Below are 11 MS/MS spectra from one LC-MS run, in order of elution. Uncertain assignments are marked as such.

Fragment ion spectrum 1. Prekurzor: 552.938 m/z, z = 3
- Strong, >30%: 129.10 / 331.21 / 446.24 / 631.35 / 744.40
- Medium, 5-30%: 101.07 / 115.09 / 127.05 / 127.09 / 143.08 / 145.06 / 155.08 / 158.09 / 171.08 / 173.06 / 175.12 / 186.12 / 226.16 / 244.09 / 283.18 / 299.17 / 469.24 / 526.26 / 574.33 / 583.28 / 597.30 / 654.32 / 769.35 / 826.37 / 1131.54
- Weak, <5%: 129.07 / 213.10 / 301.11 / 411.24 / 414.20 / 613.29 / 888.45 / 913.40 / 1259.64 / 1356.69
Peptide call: GDAGPKGADGSP(+15.99)GKDGVR (prob. 90%)
Mods: oxidation on P12; Source protein: Collagen type I alpha 1 chain (COL1A1, A0A9L0RB71); Observed mass: 1655.792 Da
Identified fragments: 101.07 -> int AG-CO | 127.09 -> int GP-CO | 129.07 -> int AG | 143.08 -> int P(+15.99)G-CO | 145.06 -> a2 | 155.08 -> int GP | 158.09 -> y1-NH3 | 171.08 -> int P(+15.99)G | 173.06 -> b2 | 175.12 -> y1 | 186.12 -> int KG | 226.16 -> int PK | 244.09 -> b3 | 283.18 -> int GPK | 299.17 -> int P(+15.99)GK | 301.11 -> b4 | 331.21 -> y3 | 414.20 -> int P(+15.99)GKD | 446.24 -> y4 | 469.24 -> int PKGAD | 526.26 -> b6 | 574.33 -> y5 | 583.28 -> b7 | 631.35 -> y6 | 654.32 -> b8 | 744.40 -> y7 | 769.35 -> b9 | 826.37 -> b10 | 888.45 -> y9 | 913.40 -> b11 | 1131.54 -> y12 | 1259.64 -> y13 | 1356.69 -> y14

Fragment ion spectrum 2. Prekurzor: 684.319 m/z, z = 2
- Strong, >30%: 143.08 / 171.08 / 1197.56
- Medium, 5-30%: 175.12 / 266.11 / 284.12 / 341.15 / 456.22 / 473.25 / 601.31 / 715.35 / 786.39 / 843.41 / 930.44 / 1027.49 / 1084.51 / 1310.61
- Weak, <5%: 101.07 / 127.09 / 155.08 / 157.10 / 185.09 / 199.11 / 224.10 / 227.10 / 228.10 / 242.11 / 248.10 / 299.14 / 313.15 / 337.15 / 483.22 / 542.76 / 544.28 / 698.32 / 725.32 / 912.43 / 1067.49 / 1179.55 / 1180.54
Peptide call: GP(+15.99)P(+15.99)GPSGANGAP(+15.99)GQR (prob. 75%)
Observed mass: 1366.623 Da
Identified fragments: 101.07 -> immonium Q | 127.09 -> int GP-CO | 143.08 -> a2 | 155.08 -> int GP | 157.10 -> int PS-CO | 171.08 -> b2 | 175.12 -> y1 | 185.09 -> int PS | 199.11 -> int P(+15.99)P(+15.99)-CO | 224.10 -> int GPS-H2O | 227.10 -> int P(+15.99)P(+15.99) | 242.11 -> int GPS | 266.11 -> b3-H2O | 284.12 -> b3 | 299.14 -> int P(+15.99)GQ | 313.15 -> a4 | 341.15 -> b4 | 456.22 -> y4-NH3 | 473.25 -> y4 | 483.22 -> int P(+15.99)GPSGA | 542.76 -> y12²⁺ | 544.28 -> y5 | 601.31 -> y6 | 698.32 -> y7-NH3 | 715.35 -> y7 | 786.39 -> y8 | 843.41 -> y9 | 912.43 -> y10-H2O | 930.44 -> y10 | 1027.49 -> y11 | 1067.49 -> y12-NH3 | 1084.51 -> y12 | 1179.55 -> y13-H2O | 1180.54 -> y13-NH3 | 1197.56 -> y13 | 1310.61 -> y14

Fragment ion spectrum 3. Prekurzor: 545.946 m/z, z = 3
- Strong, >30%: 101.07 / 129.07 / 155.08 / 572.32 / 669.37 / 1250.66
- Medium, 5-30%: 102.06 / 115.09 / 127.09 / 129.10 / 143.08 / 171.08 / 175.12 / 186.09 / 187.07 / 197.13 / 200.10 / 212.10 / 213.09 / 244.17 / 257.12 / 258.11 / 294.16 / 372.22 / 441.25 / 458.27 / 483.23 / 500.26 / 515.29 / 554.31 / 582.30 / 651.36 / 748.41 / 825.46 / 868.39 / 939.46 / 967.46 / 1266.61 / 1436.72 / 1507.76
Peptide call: GAAGEPGRDGVPGGP(+15.99)GIR (prob. 70%)
Observed mass: 1634.816 Da
Identified fragments: 101.07 -> a2 | 102.06 -> immonium E | 115.09 -> int AA-CO | 127.09 -> int PG-CO | 129.07 -> b2 | 143.08 -> int AA | 155.08 -> int PG | 171.08 -> int GP(+15.99) | 175.12 -> y1 | 187.07 -> int GE | 197.13 -> int VP | 200.10 -> b3 | 212.10 -> int PGG | 257.12 -> b4 | 258.11 -> int AGE | 441.25 -> y4-NH3 | 458.27 -> y4 | 483.23 -> int PGRDG | 515.29 -> y5 | 572.32 -> y6 | 582.30 -> int PGRDGV | 669.37 -> y7 | 825.46 -> y9 | 868.39 -> b10 | 939.46 -> a11 | 967.46 -> b11 | 1250.66 -> y13 | 1436.72 -> y15 | 1507.76 -> y16

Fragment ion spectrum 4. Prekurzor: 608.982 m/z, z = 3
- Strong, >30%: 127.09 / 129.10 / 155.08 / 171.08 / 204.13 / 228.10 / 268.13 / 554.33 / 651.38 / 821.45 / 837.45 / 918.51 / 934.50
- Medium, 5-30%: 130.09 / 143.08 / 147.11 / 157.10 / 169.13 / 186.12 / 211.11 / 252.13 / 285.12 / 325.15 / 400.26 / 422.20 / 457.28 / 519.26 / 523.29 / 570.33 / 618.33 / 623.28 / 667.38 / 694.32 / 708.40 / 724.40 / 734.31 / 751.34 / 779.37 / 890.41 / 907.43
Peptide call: VGPP(+15.99)GPSGNAGPP(+15.99)GPPGPVGK (prob. 45%); VGPP(+15.99)GPSGNAGPPGPP(+15.99)GPVGK (prob. 15%); VGP(+15.99)PGPSGNAGPP(+15.99)GPPGPVGK (prob. 5%)
Observed mass: 1823.924 Da
Identified fragments (best match): 127.09 -> int GP-CO | 129.10 -> a2 | 130.09 -> y1-NH3 | 143.08 -> int P(+15.99)G-CO | 147.11 -> y1 | 155.08 -> int GP | 157.10 -> b2 | 171.08 -> int P(+15.99)G | 186.12 -> y2-H2O | 204.13 -> y2 | 211.11 -> int PP(+15.99) | 252.13 -> int GPP | 268.13 -> int GPP(+15.99) | 325.15 -> int GPP(+15.99)G | 400.26 -> y4 | 422.20 -> int P(+15.99)GPPG | 457.28 -> y5 | 519.26 -> int PP(+15.99)GPPG | 554.33 -> y6 | 651.38 -> y7 | 708.40 -> y8 | 779.37 -> b9 | 821.45 -> y9 | 890.41 -> b11-NH3 | 907.43 -> b11 | 918.51 -> y10

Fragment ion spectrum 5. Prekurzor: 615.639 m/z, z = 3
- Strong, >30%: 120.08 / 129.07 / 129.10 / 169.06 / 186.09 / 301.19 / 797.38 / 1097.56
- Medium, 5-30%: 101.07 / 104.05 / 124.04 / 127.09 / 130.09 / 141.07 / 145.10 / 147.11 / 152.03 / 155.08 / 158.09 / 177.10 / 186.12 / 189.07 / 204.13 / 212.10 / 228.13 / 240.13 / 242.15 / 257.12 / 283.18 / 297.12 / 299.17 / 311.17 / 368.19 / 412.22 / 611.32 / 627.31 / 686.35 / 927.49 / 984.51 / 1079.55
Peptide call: GQAGVMGFP(+15.99)GP(+15.99)KGAAGEPGK (prob. 40%)
Observed mass: 1843.895 Da
Identified fragments: 101.07 -> immonium Q | 104.05 -> immonium M | 120.08 -> immonium F | 127.09 -> int PG-CO | 129.07 -> int AG | 129.10 -> y1-H2O | 130.09 -> y1-NH3 | 147.11 -> y1 | 155.08 -> int PG | 158.09 -> a2 | 169.06 -> b2-NH3 | 186.09 -> b2 | 186.12 -> y2-H2O | 189.07 -> int MG | 204.13 -> y2 | 228.13 -> int AGV | 242.15 -> int P(+15.99)K | 257.12 -> b3 | 283.18 -> y3-H2O | 297.12 -> b4-NH3 | 299.17 -> int GP(+15.99)K | 301.19 -> y3 | 412.22 -> y4-H2O | 611.32 -> y7-H2O | 686.35 -> y8 | 927.49 -> y10 | 984.51 -> y11 | 1079.55 -> y12-H2O | 1097.56 -> y12

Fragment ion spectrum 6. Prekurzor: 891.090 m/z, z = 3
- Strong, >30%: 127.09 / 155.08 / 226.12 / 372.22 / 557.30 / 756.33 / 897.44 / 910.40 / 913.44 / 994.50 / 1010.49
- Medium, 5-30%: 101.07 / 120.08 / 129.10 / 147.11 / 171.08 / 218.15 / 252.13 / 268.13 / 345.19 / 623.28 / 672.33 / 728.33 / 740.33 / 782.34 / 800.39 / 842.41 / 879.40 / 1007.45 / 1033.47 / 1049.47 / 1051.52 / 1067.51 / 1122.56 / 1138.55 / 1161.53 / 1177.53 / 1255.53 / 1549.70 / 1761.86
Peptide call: GAP(+15.99)GDRGEPGPP(+15.99)GPAGFAGPPGADGQPGAK (prob. 20%); GAPGDRGEP(+15.99)GPP(+15.99)GPAGFAGPPGADGQPGAK (prob. 10%)
Observed mass: 2670.248 Da
Identified fragments (best match): 101.07 -> a2 | 120.08 -> immonium F | 127.09 -> int PG-CO | 129.10 -> y1-H2O | 147.11 -> y1 | 155.08 -> int PG | 171.08 -> int P(+15.99)G | 218.15 -> y2 | 226.12 -> int QP | 252.13 -> int PGP | 268.13 -> int GPP(+15.99) | 372.22 -> y4 | 557.30 -> y6 | 672.33 -> y7 | 728.33 -> a8 | 756.33 -> b8 | 800.39 -> y9 | 879.40 -> b20-NH3²⁺ | 897.44 -> y10 | 910.40 -> b10 | 994.50 -> y11 | 1007.45 -> b11 | 1049.47 -> b24-NH3²⁺ | 1051.52 -> y12 | 1122.56 -> y13 | 1177.53 -> b13 | 1549.70 -> b17 | 1761.86 -> y20

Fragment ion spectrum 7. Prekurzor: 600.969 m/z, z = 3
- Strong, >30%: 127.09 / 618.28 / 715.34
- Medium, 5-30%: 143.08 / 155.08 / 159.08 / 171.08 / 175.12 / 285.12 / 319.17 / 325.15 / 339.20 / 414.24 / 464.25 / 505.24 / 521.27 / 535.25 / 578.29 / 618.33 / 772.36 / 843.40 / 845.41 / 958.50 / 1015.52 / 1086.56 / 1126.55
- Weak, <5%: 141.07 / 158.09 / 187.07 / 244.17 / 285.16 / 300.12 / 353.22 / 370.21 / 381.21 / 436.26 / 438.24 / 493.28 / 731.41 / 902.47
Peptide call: GPP(+15.99)GPVGPP(+15.99)GLAGPP(+15.99)GESGR (prob. 70%)
Observed mass: 1799.885 Da
Identified fragments: 127.09 -> a2 | 143.08 -> int P(+15.99)G-CO | 155.08 -> b2 | 158.09 -> y1-NH3 | 159.08 -> int GE-CO | 171.08 -> int P(+15.99)G | 175.12 -> y1 | 187.07 -> int GE | 300.12 -> int P(+15.99)GE | 319.17 -> y3 | 325.15 -> b4 | 339.20 -> int LAGP | 381.21 -> int PP(+15.99)GL | 464.25 -> int PP(+15.99)GPV | 493.28 -> a6 | 505.24 -> y5 | 521.27 -> b6 | 578.29 -> b7 | 618.28 -> y6 | 715.34 -> y7 | 772.36 -> y8 | 843.40 -> y9 | 845.41 -> b10 | 958.50 -> b11 | 1086.56 -> b13 | 1126.55 -> y12

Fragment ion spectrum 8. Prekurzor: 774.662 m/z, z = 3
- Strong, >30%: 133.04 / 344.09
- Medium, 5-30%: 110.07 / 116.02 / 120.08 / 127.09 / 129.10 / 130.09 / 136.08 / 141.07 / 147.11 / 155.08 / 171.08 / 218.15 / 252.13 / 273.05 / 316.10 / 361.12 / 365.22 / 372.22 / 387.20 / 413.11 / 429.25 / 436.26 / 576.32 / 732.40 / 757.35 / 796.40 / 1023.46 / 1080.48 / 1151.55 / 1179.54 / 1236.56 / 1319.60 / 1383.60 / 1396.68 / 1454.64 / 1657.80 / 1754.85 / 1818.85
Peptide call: C(+39.99)EAC(+57.02)PPGYSGPTHEGVGM(+15.99)AFAK (prob. 25%); C(+39.99)EAC(+57.02)PP(+15.99)GYSGPTHEGVGMAFAK (prob. 15%)
Observed mass: 2320.964 Da
Identified fragments (best match): 110.07 -> immonium H | 116.02 -> a1 | 120.08 -> immonium F | 129.10 -> y1-H2O | 130.09 -> y1-NH3 | 133.04 -> immonium C(cam) | 136.08 -> immonium Y | 147.11 -> y1 | 218.15 -> y2 | 252.13 -> int PPG | 273.05 -> b2 | 316.10 -> a3 | 344.09 -> b3 | 361.12 -> int EAC(+57.02) | 365.22 -> y3 | 436.26 -> y4 | 576.32 -> y6-CH4SO | 732.40 -> y8-CH4SO | 796.40 -> y8 | 1657.80 -> y17-CH4SO | 1754.85 -> y18-CH4SO | 1818.85 -> y18

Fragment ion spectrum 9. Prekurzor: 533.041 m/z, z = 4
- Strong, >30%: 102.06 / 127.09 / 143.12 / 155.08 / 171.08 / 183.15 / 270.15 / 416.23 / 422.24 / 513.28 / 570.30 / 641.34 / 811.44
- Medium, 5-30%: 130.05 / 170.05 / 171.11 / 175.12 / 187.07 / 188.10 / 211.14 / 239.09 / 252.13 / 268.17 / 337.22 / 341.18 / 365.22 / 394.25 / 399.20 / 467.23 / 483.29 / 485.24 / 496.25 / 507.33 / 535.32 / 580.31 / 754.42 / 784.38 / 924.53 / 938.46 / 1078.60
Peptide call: GLP(+15.99)GVAGSLGEPGPLGIAGPP(+15.99)GAR (prob. 35%)
Observed mass: 2128.135 Da
Identified fragments: 102.06 -> immonium E | 127.09 -> int PG-CO | 143.12 -> a2 | 155.08 -> int PG | 171.08 -> int P(+15.99)G | 171.11 -> b2 | 175.12 -> y1 | 183.15 -> int PL-CO | 187.07 -> int GE | 211.14 -> int PL | 252.13 -> int PGP | 268.17 -> int GPL | 270.15 -> int P(+15.99)GV | 341.18 -> b4 | 365.22 -> int PGPL | 399.20 -> y4-NH3 | 416.23 -> y4 | 422.24 -> b5-H2O | 485.24 -> int P(+15.99)GVAGS | 496.25 -> y5-NH3 | 513.28 -> y5 | 535.32 -> int PGPLGI | 570.30 -> y6 | 641.34 -> y7 | 754.42 -> y8 | 811.44 -> y9 | 924.53 -> y10 | 1078.60 -> y12

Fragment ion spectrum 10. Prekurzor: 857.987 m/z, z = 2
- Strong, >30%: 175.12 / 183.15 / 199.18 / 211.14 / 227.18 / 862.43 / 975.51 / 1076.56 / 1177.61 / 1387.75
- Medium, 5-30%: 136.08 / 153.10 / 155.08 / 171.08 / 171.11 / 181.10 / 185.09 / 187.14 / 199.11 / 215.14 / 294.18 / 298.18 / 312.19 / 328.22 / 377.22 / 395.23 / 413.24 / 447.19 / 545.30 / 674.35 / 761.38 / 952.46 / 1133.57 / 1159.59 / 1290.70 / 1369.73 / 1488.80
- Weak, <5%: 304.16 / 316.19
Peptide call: LLTPITTLTSEQIQ(+0.98)R (prob. 90%); LLTPITTLTSEQ(+0.98)IQR (prob. 5%)
Mods: deamidation on Q14; Source protein: Collagen alpha-3(VI) chain (COL6A3, A0A5F5PTP6); Observed mass: 1713.959 Da
Identified fragments (best match): 171.11 -> int TP-CO | 175.12 -> y1 | 181.10 -> int TP-H2O | 183.15 -> int PI-CO | 187.14 -> int LT-CO | 199.11 -> int TP | 199.18 -> a2 | 211.14 -> int PI | 215.14 -> int LT | 227.18 -> b2 | 294.18 -> int LTP-H2O | 298.18 -> int ITT-H2O | 304.16 -> y2 | 312.19 -> int LTP | 316.19 -> int ITT | 328.22 -> b3 | 413.24 -> int TPIT | 545.30 -> y4 | 674.35 -> y5 | 761.38 -> y6 | 862.43 -> y7 | 975.51 -> y8 | 1076.56 -> y9 | 1159.59 -> y10-H2O | 1177.61 -> y10 | 1290.70 -> y11 | 1369.73 -> y12-H2O | 1387.75 -> y12 | 1488.80 -> y13

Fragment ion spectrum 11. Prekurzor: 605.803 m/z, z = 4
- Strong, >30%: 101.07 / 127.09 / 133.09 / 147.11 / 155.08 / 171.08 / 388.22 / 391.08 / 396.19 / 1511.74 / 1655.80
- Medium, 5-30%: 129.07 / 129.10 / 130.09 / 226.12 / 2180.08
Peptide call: GAP(+15.99)GPAGP(+15.99)KGSP(+15.99)GEAGRP(+15.99)GEAGLP(+15.99)GAK (prob. 15%); GAP(+15.99)GP(+15.99)AGPKGSP(+15.99)GEAGRP(+15.99)GEAGLP(+15.99)GAK (prob. 15%)
Observed mass: 2419.183 Da
Identified fragments (best match): 101.07 -> a2 | 127.09 -> int GP-CO | 129.07 -> b2 | 129.10 -> y1-H2O | 130.09 -> y1-NH3 | 147.11 -> y1 | 155.08 -> int GP | 171.08 -> int P(+15.99)G | 226.12 -> int GPA | 388.22 -> y4 | 396.19 -> b5 | 1511.74 -> y16 | 1655.80 -> y18

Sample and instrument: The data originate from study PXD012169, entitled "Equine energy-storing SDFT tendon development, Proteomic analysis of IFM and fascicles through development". Taxonomy: Equus caballus. The sample: material: superficial digital flexor tendon fascicles; time: 1-2 years. Digestion: trypsin. Spectra from Q Exactive.